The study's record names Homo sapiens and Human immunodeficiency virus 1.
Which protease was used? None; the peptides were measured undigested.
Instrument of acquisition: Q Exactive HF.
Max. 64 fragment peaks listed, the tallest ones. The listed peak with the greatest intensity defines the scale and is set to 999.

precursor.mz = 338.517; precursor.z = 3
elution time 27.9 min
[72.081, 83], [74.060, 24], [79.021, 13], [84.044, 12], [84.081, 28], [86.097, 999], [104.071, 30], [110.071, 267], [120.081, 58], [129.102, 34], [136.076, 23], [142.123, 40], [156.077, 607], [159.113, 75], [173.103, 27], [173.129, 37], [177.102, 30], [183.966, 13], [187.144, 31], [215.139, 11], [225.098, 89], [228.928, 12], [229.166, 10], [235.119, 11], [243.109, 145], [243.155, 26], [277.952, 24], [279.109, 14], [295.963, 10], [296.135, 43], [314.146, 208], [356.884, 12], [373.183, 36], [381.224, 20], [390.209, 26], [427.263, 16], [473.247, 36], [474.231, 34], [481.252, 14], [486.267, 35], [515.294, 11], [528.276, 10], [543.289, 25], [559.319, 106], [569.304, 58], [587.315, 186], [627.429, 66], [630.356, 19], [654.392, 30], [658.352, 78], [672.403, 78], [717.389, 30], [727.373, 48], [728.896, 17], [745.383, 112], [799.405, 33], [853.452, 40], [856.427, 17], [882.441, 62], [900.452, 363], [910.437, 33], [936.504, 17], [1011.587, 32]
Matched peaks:
y1: 156.077
y2: 243.109
y3: 314.146
y5: 528.276
y7: 799.405
y8: 900.452
b2: 215.139
b4: 486.267
b5: 587.315
y2-H2O: 225.098
y3-H2O: 296.135
y8-H2O: 882.441
b5-H2O: 569.304
a2: 187.144
a5: 559.319
internal TRD: 373.183
internal TRDT: 474.231
imm. T: 74.060
imm. L/I: 86.097
imm. H: 110.071
Top hit: LTRDTIASH
ID confidence: very high, 99%
Other possibilities: none close
Chemical formula: C42H72N14O15
Calculated mass: 1012.5302 Da
Bond coverage: 7 of 8
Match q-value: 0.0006
Order not shown by the fragments: R3-D4